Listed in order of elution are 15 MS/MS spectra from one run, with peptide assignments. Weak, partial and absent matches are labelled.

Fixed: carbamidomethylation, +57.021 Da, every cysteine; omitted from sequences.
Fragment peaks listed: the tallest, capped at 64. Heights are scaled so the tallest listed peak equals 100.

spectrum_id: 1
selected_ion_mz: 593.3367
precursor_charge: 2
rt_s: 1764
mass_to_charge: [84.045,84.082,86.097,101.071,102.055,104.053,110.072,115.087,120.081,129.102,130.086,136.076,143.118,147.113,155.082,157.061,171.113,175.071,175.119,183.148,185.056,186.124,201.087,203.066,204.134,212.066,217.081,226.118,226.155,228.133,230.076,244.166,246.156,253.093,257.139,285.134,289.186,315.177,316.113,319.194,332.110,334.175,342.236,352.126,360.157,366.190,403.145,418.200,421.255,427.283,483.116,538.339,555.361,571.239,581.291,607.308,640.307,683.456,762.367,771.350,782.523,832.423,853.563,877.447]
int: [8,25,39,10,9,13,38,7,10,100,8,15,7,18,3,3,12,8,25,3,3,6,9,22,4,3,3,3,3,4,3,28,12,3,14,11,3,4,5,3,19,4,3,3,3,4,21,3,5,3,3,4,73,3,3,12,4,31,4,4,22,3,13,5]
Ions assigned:
- 175.119: y1 +R
- 555.361: y5
- 683.456: y6 +K
- 782.523: y7 +V
- 853.563: y8 +A
- 427.283: y8^2
- 203.066: b2 +SD
- 332.110: b3 +E
- 403.145: b4 +A
- 538.339: y5-17
- 185.056: b2-18
- 175.071: a2
- 316.113: DEA internal
- 84.045: Imm-E-18
- 84.082: Imm-K-17
- 86.097: Imm-L/I
- 102.055: Imm-E
Match: SDEAVKPLGLR selected as M+1 [99%]
Monoisotopic mass: 1183.6561 Da
Order taken from the database: S1-D2, P7-L10

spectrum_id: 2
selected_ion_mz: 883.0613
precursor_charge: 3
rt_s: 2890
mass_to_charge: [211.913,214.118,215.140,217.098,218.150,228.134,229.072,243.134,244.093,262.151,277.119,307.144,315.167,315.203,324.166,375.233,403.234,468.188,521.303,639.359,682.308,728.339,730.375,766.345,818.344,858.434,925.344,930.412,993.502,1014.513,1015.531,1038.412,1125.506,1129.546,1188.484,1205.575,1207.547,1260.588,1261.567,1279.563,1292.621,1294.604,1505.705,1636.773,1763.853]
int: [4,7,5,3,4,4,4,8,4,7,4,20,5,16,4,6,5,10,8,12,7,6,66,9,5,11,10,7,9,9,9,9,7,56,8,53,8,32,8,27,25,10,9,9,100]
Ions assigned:
- 262.151: y2 +SR
- 375.233: y3 +I
- 730.375: y6 +PEE
- 858.434: y7 +Q
- 1014.513: y9 +GV
- 1129.546: y10 +N(+0.98)
- 1260.588: y11 +M
- 468.188: b4
- 766.345: b7 +QGL
- 1188.484: b11
- 244.093: DGA internal
Match: DSQHQGLYSDGAQMN(+0.98)GVQPEEISR [90%]
Monoisotopic mass: 2646.1616 Da
Order taken from the database: D1-H4, Q5-L7, Y8-G11, A12-Q13, G16-V17, P19-E21, S23-R24

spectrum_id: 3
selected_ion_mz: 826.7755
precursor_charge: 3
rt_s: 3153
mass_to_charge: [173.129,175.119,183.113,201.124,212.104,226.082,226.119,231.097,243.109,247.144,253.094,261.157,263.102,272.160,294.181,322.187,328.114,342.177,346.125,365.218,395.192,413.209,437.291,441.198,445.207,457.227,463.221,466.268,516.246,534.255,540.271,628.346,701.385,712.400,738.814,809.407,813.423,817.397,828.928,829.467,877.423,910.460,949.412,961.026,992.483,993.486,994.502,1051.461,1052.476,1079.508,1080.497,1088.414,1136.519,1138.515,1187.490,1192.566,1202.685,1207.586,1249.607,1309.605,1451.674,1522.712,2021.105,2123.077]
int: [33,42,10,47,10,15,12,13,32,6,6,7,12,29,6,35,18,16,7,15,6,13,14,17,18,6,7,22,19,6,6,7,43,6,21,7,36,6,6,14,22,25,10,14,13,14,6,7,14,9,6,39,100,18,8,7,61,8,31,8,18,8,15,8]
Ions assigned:
- 175.119: y1 +R
- 2021.105: y18
- 457.227: b4
- 540.271: b5-18
- 201.124: a2
Match: N(+0.98)ILDTSWPTPPPALREASELLR selected as M+1 [50%]

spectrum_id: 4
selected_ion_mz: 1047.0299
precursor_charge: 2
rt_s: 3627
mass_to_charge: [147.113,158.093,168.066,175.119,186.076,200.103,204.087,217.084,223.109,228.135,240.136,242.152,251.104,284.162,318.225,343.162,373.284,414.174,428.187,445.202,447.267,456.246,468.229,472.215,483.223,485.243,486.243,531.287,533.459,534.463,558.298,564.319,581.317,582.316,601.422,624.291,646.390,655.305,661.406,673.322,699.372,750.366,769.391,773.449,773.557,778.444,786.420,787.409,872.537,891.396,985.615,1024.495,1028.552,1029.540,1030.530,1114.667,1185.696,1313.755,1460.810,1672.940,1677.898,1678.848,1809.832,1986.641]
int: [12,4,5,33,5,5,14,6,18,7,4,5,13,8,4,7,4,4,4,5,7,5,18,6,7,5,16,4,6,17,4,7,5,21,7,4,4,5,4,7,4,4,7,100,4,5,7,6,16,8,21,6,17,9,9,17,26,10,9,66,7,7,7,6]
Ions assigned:
- 175.119: y1 +R
- 773.449: y7
- 872.537: y8 +V
- 985.615: y9 +I
- 1114.667: y10 +E
- 1185.696: y11 +A
- 1313.755: y12 +Q
- 1460.810: y13 +F
- 1677.898: y15 +GC
- 200.103: b2 +AQ
- 472.215: b5 +SQG
- 158.093: y1-17
Match: AQSQGCFQAEIVPVTTTVR selected as M+1 [99%]
Monoisotopic mass: 2091.0419 Da
Order taken from the database: A1-Q2, S3-Q4, P13-V18

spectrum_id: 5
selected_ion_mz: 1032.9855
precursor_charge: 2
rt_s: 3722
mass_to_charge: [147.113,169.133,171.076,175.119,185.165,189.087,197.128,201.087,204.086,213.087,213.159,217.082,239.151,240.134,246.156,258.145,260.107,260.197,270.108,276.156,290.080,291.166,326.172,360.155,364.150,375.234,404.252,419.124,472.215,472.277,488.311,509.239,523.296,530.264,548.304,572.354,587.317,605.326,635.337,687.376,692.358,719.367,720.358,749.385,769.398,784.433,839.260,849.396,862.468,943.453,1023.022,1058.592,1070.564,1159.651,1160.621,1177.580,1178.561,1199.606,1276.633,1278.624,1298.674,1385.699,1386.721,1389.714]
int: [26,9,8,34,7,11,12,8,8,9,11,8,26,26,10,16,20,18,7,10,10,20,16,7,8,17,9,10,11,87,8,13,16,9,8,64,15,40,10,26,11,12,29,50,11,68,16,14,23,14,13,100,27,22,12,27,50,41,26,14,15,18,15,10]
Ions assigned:
- 147.113: y1 +K
- 276.156: y2 +E
- 472.277: y4 +PV
- 635.337: y5 +Y
- 692.358: y6 +G
- 749.385: y7 +G
- 862.468: y8 +I
- 1058.592: y10 +PV
- 260.107: b2 +MQ
- 258.145: y2-18
- 326.172: PVE internal
- 419.124: CEE internal
- 587.317: PVIGGY internal
Match: MQCEEN(+0.98)LTPVIGGYPVEK [80%] or MQCEENLTPVIGGYPVEK selected as M+1 [5%]
Deamidation and a 13C precursor both add about 1 Da.

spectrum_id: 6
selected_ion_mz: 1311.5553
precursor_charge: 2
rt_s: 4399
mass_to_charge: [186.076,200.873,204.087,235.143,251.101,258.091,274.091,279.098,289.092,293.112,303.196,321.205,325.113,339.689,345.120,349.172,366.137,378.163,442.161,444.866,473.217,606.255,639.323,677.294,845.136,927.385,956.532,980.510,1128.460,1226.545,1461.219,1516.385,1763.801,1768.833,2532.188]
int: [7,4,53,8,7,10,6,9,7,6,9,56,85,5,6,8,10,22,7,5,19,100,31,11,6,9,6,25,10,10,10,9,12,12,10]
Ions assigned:
- 349.172: y3 +SKD
- 606.255: y5 +PC
- 677.294: y6 +A
- 927.385: y8 +YS
- 1226.545: y11 +VAE
- 378.163: b3 +VYD
- 235.143: a2
- 345.120: PCS internal
- 442.161: YDY internal
- 473.217: PCSK internal
Match: VYDYYETDEFAVAEYSAPCSKD [90%]
Monoisotopic mass: 2621.0792 Da
Order taken from the database: V1-D3, Y4-A11, V12-E14, Y15-S16, P18-C19, S20-D22

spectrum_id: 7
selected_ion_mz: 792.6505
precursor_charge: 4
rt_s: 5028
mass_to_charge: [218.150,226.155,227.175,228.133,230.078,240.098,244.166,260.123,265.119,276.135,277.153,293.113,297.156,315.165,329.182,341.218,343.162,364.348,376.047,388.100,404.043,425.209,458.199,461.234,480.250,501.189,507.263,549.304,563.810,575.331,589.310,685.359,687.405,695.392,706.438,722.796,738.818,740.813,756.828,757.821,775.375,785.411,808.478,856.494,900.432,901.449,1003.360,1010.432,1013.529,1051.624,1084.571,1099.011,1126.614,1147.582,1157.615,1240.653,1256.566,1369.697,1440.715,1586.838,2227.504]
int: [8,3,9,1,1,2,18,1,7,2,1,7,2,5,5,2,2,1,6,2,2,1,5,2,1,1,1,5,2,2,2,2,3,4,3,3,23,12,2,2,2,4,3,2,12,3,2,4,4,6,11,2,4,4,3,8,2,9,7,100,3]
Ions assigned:
- 218.150: y2 +AK
- 329.182: b3 +QLS
- 1013.529: b10
- 1126.614: b11 +L
Match: QLSLLANGSELHIGSVRYEDTGAYTCIAK selected as M+1 [60%]

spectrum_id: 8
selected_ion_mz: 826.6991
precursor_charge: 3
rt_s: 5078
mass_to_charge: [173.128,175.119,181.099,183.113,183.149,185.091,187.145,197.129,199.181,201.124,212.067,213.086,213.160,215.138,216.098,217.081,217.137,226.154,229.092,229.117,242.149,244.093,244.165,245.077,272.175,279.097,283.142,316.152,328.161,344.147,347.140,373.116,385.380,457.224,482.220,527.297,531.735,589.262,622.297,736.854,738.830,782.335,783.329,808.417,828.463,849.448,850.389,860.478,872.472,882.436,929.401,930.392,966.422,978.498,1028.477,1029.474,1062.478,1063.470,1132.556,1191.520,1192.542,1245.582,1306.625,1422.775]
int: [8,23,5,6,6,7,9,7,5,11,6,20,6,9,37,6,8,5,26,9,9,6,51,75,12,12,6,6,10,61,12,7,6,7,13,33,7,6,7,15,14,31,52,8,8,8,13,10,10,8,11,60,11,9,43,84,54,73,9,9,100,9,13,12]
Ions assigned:
- 244.165: y2 +PK
- 527.297: y4 +PW
- 850.389: y6 +CY
- 1062.478: y8 +PD
- 531.735: y8^2
- 216.098: b2 +SQ
- 347.140: b3 +M
- 226.154: y2-18
Match: SQMYSADYDQILPDCYPWPK selected as M+1 [85%]
Monoisotopic mass: 2476.0715 Da
Order taken from the database: S1-Q2, Y4-L12, P13-D14, C15-Y16, P17-W18, P19-K20

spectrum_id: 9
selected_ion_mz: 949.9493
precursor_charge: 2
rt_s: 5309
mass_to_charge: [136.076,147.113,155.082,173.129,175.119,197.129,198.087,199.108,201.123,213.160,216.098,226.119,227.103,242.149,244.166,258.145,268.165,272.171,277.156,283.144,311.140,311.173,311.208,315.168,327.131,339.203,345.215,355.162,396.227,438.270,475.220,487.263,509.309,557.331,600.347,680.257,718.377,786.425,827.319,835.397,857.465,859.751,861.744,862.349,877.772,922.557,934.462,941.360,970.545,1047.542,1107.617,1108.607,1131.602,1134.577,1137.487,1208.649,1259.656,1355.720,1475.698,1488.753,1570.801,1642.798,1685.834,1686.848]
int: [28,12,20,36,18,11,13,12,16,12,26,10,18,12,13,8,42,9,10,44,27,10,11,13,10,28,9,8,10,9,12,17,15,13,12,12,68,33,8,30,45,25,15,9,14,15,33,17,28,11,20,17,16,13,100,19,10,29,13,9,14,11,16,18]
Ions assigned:
- 147.113: y1 +K
- 680.257: y5
- 827.319: y6 +F
- 941.360: y7 +N
- 1137.487: y9 +PV
- 1475.698: y13
- 311.140: b2 +FY
- 258.145: y2-18
- 283.144: a2
- 396.227: a3
- 242.149: GLA internal
- 268.165: LPG internal
- 311.173: PVN internal
- 339.203: PGLA internal
- 136.076: Imm-Y
Match: FYLPGLAPVNFCEDEK [90%]
Monoisotopic mass: 1897.8920 Da
Order taken from the database: F1-Y2, P4-A7, P8-V9, C12-E15

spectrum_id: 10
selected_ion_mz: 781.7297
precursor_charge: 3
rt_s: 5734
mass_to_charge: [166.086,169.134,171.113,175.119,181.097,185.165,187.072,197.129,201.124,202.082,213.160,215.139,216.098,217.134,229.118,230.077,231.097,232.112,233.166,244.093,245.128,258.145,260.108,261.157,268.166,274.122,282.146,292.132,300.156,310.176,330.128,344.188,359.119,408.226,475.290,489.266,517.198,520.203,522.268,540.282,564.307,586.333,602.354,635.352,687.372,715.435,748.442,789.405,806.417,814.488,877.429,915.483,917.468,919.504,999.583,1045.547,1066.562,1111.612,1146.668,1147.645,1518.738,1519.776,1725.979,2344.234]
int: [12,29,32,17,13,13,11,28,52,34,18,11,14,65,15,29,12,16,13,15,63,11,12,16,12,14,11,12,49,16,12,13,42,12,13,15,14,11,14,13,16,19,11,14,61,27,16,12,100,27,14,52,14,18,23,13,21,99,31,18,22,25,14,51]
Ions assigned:
- 261.157: y2 +NK
- 408.226: y3 +F
- 522.268: y4 +N
- 635.352: y5 +L
- 806.417: y7 +GN
- 919.504: y8 +I
- 1066.562: y9 +F
- 229.118: b2 +VE
- 1518.738: b14-18
- 201.124: a2
- 258.145: a3
Match: VEGTEPTTSFNLFIGNLNFNK selected as M+1 [90%]
Monoisotopic mass: 2341.1590 Da
Order taken from the database: V1-E2, G3-L12, G15-N16, N20-K21

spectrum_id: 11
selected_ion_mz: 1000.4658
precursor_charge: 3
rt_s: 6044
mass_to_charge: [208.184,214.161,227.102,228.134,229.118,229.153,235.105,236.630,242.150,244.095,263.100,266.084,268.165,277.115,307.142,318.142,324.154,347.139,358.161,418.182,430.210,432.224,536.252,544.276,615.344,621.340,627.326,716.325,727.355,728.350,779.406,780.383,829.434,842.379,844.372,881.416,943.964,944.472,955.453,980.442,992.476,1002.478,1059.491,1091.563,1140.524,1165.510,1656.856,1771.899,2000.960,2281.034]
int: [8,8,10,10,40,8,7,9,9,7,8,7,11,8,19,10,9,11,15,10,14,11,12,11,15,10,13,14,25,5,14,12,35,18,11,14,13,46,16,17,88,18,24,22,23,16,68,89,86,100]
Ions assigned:
- 829.434: y14^2
- 944.472: y16^2 +DD
- 1059.491: y18^2 +DD
- 2281.034: y19 +Y
- 881.416: y22^3 +FTI
- 229.118: b2 +DL
- 358.161: b3 +E
- 544.276: PFLEG internal
Match: DLEFTIYDDDDVSPFLEGLEERPQ(+0.98)R [30%] or DLEFTIYDDDDVSPFLEGLEERPQR selected as M+1 [25%]
Deamidation and a 13C precursor both add about 1 Da.

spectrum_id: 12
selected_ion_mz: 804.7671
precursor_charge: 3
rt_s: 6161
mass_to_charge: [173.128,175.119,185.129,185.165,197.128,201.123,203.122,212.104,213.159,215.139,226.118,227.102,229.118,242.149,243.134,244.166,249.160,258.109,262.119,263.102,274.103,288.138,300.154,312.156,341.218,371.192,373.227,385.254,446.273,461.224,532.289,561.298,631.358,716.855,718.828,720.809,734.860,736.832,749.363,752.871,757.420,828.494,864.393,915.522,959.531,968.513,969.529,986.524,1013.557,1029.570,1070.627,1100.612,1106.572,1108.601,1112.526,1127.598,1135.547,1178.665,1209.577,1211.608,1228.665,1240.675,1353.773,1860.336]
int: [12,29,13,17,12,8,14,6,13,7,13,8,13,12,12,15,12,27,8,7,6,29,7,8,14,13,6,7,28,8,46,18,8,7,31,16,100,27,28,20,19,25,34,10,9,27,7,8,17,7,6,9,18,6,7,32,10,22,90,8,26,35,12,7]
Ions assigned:
- 175.119: y1 +R
- 385.254: y3 +PL
- 1013.557: y8
- 1127.598: y9 +N
- 1240.675: y10 +L
- 1353.773: y11 +I
- 258.109: b3 +AGE
- 371.192: b4 +L
- 631.358: y5-18
Match: AGELVGGLDMLILNHINYTPLR selected as M+3 [90%]
Monoisotopic mass: 2408.2886 Da
Order taken from the database: A1-E3, V5-L11, H15-T19, P20-L21

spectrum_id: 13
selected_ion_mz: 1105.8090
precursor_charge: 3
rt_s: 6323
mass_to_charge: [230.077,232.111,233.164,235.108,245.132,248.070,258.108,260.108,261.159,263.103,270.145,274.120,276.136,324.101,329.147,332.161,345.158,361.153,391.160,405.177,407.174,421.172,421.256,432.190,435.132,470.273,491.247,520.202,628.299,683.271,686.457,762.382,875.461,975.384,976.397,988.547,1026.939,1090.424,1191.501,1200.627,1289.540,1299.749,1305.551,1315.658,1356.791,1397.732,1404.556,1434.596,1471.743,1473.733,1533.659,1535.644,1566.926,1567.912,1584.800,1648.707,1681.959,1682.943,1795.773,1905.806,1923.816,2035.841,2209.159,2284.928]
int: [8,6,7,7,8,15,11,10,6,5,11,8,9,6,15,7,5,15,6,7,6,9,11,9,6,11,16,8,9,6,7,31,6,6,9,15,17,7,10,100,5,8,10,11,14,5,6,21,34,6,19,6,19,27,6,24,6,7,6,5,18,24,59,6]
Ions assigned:
- 245.132: b2 +LM
- 332.161: b3 +S
- 1191.501: b10
- 1305.551: b11 +N
- 1434.596: b12 +E
- 1533.659: b13 +V
- 1648.707: b14 +D
- 1795.773: b15 +F
- 1923.816: b16 +Q
- 1026.939: b17^2 +E
- 1905.806: b16-18
- 2035.841: b17-17
- 345.158: CIA internal
- 361.153: LSC internal
- 391.160: DFQ internal
- 405.177: FQE internal
- 407.174: CVF internal
- 421.172: QEY internal
- 432.190: SCIA internal
- 520.202: DFQE internal
Match: LMSNLDCNKDNEVDFQEYCVFLSCIAM [90%]
Monoisotopic mass: 3314.4062 Da
Order taken from the database: L1-M2, N4-D10, Y18-M27

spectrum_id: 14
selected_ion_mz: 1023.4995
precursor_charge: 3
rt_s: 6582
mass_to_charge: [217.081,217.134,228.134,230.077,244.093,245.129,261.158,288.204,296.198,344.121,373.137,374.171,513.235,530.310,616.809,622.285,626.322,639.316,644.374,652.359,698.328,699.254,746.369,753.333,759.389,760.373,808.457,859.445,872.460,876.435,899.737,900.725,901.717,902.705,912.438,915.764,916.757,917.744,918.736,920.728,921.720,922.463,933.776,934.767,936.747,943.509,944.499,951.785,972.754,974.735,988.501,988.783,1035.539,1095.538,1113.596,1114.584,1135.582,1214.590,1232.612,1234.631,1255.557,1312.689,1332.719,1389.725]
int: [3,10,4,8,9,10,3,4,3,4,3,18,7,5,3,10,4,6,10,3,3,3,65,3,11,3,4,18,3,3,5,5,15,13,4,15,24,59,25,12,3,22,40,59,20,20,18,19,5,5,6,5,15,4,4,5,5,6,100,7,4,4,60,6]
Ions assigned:
- 746.369: y7
- 859.445: y8 +L
- 988.501: y9 +E
- 1135.582: y10 +F
- 1232.612: y11 +P
- 616.809: y11^2
- 1214.590: y21^2
- 230.077: b2 +DN
- 344.121: b3 +N
- 639.316: b6 +PVV
- 1255.557: b11
- 622.285: b6-17
- 753.333: b7-17
- 296.198: PVV internal
- 373.137: ENE internal
- 374.171: PFE internal
- 513.235: PSEAQ internal
Match: DNNPVVMLENELM(+15.99)YGVPFELPSEAQSK selected as M+2 [80%] or DNNPVVM(+15.99)LENELMYGVPFELPSEAQSK selected as M+2 [5%]
Too few site-determining ions to place the modification firmly.

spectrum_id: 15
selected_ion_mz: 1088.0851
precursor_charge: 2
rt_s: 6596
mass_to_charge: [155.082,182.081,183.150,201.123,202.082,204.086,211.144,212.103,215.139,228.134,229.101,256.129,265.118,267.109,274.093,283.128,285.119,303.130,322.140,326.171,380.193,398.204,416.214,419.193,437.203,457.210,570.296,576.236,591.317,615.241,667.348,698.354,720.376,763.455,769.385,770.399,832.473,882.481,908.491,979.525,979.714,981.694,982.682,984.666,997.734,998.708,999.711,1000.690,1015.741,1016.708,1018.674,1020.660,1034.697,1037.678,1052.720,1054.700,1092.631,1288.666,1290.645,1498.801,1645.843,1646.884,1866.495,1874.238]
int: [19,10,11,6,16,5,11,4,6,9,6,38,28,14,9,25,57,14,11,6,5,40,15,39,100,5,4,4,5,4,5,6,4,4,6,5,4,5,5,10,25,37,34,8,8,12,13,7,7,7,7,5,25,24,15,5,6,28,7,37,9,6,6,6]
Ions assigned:
- 591.317: y5
- 1288.666: y11
- 1498.801: y13 +PL
- 202.082: b2 +NS
- 303.130: b3 +T
- 416.214: b4 +I
- 285.119: b3-18
- 398.204: b4-18
- 326.171: PID internal
- 457.210: PIDM internal
- 570.296: PIDML internal
- 667.348: PLPIDM internal
- 698.354: PIDMLQ internal
Match: NSTIIFPLPIDMLQAIMEK selected as M+1 [90%]
Monoisotopic mass: 2173.1527 Da
Order taken from the database: N1-S2, I5-F6, P7-L8, P9-Q14, A15-K19

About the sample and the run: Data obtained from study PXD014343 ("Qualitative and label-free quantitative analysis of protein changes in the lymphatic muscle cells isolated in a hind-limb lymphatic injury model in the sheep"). The biological source of the sample is Ovis aries. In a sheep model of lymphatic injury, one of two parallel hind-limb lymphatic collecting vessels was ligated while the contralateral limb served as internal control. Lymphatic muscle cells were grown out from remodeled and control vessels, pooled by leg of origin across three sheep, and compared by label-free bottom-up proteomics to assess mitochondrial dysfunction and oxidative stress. Recorded for this sample: material: primary lymphatic muscle cells (cultured); medium: DMEM high glucose with 10% fetal bovine serum; pooling: cells pooled from three sheep by leg of origin. Digested with trypsin. MS used: Q Exactive.